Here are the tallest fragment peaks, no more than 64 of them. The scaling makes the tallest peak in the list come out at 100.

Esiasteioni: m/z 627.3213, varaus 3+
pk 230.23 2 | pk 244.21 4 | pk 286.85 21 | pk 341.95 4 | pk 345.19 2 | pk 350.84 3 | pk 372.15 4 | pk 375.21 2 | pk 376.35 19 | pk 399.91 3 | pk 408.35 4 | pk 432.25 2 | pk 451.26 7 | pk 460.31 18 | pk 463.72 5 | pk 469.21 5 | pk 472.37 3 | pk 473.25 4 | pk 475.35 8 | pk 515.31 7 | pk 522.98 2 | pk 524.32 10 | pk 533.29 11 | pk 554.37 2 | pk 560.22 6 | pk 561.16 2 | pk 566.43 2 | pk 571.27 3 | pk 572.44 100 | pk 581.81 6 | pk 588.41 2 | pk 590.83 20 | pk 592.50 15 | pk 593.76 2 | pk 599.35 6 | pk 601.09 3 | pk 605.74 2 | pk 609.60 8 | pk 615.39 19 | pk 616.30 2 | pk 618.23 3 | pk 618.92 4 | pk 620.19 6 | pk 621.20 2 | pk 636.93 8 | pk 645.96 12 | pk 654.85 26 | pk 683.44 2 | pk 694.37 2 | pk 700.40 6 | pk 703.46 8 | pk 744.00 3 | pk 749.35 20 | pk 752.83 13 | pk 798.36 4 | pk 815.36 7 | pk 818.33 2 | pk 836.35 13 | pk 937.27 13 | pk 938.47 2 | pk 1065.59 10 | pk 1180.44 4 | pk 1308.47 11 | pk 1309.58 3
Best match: [TMT6plex]-GSDMESTQDQPVK[TMT6plex] (near certain, 99%)
Theoretical neutral mass: 1878.9399 Da
Error: +1.2 ppm
Bonds covered: 9 of 12
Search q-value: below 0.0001
Neutral mass: 1878.942 Da
Assignments: {"572.44": "y3", "654.85": "b10(2+)", "286.85": "y3(2+)", "749.35": "b5", "590.83": "b9(2+)", "376.35": "y1", "460.31": "b7-H2O(2+)", "752.83": "b12(2+)", "937.27": "b7", "836.35": "b6", "645.96": "b10-H2O(2+)", "533.29": "b8(2+)", "1308.47": "b10", "1065.59": "b8", "524.32": "b8-H2O(2+)", "475.35": "y2", "703.46": "b11(2+)", "815.36": "y5", "620.19": "b4", "700.40": "y4", "581.81": "b9-H2O(2+)", "469.21": "b7(2+)", "798.36": "y5-NH3", "408.35": "y5(2+)", "1180.44": "b9", "472.37": "y6(2+)", "350.84": "y4(2+)", "744.00": "b12-H2O(2+)", "1309.58": "b10 iso1", "694.37": "b11-H2O(2+)", "566.43": "y8(2+)", "522.98": "y7(2+)", "621.20": "b4 iso1", "683.44": "y4-NH3", "938.47": "b7 iso1"}

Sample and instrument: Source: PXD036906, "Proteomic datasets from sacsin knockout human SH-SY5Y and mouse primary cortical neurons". The sample comes from Mus musculus. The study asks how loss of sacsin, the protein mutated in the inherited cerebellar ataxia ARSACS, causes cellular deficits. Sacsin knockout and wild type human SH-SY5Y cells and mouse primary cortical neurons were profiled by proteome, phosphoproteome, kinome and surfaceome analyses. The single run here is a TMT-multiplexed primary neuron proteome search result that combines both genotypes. Cleaved with trypsin. Frag. method: CID. The fragment scans are low resolution (about ±0.5 m/z).